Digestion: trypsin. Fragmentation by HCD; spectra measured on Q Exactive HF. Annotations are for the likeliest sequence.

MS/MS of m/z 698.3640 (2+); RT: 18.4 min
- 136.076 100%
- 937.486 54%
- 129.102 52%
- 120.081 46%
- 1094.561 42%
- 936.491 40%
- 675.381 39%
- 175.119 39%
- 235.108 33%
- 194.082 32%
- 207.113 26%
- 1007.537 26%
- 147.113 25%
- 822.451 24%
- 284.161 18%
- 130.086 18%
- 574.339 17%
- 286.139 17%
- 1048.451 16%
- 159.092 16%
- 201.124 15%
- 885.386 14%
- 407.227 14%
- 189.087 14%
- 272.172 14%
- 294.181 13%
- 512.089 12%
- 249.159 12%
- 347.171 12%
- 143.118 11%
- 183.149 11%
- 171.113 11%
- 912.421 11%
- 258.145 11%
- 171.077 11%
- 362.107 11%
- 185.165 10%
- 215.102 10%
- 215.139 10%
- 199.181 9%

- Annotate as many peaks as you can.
  y1 +R 175.12
y5 574.34
y6 +T 675.38
y7 +F 822.45
y8 +N 936.49
y9 +A 1007.54
y10 +S 1094.56
b2 +ST 189.09
b2-18 171.08
b3-18 284.16
F immonium 120.08

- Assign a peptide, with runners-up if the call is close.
  * STLSANFTANTLR [0.99]

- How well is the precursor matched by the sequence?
  Calc. m/z 698.3650, error -1.4 ppm.